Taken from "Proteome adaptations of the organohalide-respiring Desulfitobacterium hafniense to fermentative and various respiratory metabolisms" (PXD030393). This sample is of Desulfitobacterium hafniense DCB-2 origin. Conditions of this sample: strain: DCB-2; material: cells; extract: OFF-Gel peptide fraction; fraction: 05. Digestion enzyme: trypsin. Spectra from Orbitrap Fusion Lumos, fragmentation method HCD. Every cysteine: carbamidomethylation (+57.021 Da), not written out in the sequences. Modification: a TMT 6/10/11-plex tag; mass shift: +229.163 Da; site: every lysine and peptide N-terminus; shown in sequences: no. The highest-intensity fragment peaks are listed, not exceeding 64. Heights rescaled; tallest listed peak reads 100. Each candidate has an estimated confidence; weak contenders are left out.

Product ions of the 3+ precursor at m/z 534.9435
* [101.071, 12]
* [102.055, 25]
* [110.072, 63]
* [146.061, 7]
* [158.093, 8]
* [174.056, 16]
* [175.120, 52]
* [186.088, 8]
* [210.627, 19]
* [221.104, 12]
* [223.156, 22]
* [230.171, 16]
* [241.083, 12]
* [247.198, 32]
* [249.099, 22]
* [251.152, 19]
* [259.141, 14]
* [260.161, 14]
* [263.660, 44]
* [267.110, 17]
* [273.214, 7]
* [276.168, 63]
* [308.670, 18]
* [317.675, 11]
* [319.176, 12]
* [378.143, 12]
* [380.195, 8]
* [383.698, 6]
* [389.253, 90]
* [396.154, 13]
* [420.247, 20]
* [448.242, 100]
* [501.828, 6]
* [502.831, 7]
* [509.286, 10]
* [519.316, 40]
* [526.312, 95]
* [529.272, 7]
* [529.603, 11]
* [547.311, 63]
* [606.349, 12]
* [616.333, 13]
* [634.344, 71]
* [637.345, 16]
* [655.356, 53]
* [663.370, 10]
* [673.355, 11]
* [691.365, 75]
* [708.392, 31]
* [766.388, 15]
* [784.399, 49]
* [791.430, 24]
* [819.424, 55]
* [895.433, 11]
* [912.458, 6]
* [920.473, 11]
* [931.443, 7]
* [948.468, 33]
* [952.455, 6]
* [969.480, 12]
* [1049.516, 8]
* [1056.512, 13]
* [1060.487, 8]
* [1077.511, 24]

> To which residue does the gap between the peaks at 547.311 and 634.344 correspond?
The distance between the peaks is 87.033, which fits the residue mass of serine (S), 87.032.

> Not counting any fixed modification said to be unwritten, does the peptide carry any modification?
Yes, it is modified: dioxidation on W1.

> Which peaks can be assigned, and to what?
y1 +R 175.120
y2 +T 276.168
y3 +I 389.253
y4 +H 526.312
y4++ 263.660
y5 +E 655.356
y6 +E 784.399
y7 +Q 912.458
y8 +G 969.480
y9 +S 1056.512
b1 +W[Dioxidation] 448.242
b2 +V 547.311
b3 +S 634.344
b4 +G 691.365
b5 +Q 819.424
b6 +E 948.468
b7 +E 1077.511
y1-NH3 158.093
y2-NH3 259.141
y4-NH3 509.286
y5-H2O 637.345
y5-H2O++ 319.176
y6-H2O 766.388
y6-H2O++ 383.698
y7-NH3 895.433
y8-NH3 952.455
b3-H2O 616.333
b4-H2O 673.355
b6-NH3 931.443
b7-NH3 1060.487
a1 420.247
a2 519.316
a3 606.349
a4 663.370
a5 791.430
a6 920.473
a7 1049.516
p-NH3+++ 529.272
internal GQ 186.088
internal HI-CO 223.156
internal EH-H2O 249.099
internal HI 251.152
internal EH 267.110
internal EEH-H2O 378.143
internal EHI 380.195
internal EEH 396.154
immonium Q 101.071
immonium E 102.055
immonium H 110.072
whole tag 230.171
p-NH3+++ iso1 529.603

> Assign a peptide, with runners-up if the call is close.
1) W[Dioxidation]VSGQEEHITR, very likely